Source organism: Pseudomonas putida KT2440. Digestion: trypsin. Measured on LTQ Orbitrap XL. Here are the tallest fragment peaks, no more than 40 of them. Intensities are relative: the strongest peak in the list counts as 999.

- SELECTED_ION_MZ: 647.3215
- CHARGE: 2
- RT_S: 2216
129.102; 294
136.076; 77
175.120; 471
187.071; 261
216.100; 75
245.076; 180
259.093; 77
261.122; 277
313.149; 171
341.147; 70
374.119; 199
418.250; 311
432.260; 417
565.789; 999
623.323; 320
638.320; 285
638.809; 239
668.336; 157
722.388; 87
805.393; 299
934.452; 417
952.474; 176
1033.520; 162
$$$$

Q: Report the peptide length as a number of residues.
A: Residues: 11.

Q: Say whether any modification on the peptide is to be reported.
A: No, none to report.

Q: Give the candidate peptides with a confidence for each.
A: YPVEHAEHGVR, probability 0.99

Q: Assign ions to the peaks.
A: imm. Y (136.076) | y1 (175.120) | b2 (261.122) | y10++ (565.789) | precursor-H2O++ (638.320) | precursor-NH3++ (638.809) | y6 (668.336) | y7 (805.393) | y8 (934.452) | y9 (1033.520)

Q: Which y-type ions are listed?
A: y1, y6, y7, y8, y9 and y10.

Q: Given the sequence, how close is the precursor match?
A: The error is +1.7 ppm relative to the theoretical m/z of 647.3204.

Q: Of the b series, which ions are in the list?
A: b2.